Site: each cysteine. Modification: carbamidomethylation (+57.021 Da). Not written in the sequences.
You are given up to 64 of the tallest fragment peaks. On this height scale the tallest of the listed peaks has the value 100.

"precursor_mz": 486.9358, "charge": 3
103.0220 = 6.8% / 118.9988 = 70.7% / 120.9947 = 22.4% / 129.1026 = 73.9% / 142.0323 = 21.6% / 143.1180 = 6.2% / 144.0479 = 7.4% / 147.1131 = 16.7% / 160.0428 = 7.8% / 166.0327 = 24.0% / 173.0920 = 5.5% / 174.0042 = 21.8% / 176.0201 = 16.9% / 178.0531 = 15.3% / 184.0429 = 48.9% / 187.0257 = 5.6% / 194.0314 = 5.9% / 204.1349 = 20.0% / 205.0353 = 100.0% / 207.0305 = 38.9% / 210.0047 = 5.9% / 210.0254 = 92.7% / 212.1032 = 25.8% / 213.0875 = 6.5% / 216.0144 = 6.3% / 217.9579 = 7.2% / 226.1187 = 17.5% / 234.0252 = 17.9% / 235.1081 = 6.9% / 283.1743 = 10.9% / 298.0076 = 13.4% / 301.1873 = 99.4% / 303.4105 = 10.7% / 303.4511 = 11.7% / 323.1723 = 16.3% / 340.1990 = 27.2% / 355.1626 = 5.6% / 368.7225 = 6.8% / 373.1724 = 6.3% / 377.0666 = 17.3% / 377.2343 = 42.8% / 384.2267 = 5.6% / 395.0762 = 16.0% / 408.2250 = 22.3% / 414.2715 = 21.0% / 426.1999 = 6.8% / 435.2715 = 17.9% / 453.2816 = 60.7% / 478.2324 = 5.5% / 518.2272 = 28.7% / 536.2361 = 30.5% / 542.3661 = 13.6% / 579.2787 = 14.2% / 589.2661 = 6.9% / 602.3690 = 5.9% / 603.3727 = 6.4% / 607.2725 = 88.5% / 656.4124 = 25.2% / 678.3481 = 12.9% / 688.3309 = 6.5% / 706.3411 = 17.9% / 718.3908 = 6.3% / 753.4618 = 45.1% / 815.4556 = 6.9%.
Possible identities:
* (ac)-SDKYAVPNKLPGK | high, 99%
Formula: C66H107N17O20 | Calculated monoisotopic mass: 1457.7878 Da | Intensity explained: 47% | Backbone bonds with an ion: 10 of 12 | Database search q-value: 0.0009 | Precursor neutral mass: 1457.786 Da
Ion assignments: 129.10 [y(1)-H2O+] | 147.11 [y(1)+] | 204.13 [y(2)+] | 283.17 [y(3)-H2O+] | 301.19 [y(3)+] | 340.20 [int. PNK] | 355.16 [b(3)-H2O+] | 368.72 [y(7)-NH3++] | 373.17 [b(3)+] | 377.23 [y(7)++] | 414.27 [y(4)+] | 453.28 [int. PNKL] | 478.23 [int. DKYA] | 518.23 [b(4)-H2O+] | 536.24 [b(4)+] | 542.37 [y(5)+] | 579.28 [a(5)+] | 589.27 [b(5)-H2O+] | 607.27 [b(5)+] | 656.41 [y(6)+] | 678.35 [a(6)+] | 688.33 [b(6)-H2O+] | 706.34 [b(6)+] | 753.46 [y(7)+]

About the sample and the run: The sample comes from Drosophila virilis. Recorded for this sample: treatment: FLAG-only control pull-down; extract: anti-FLAG affinity purification, on-bead tryptic digest. The peptides result from digestion with trypsin. Fragmentation was carried out by HCD, with Q Exactive HF as the instrument.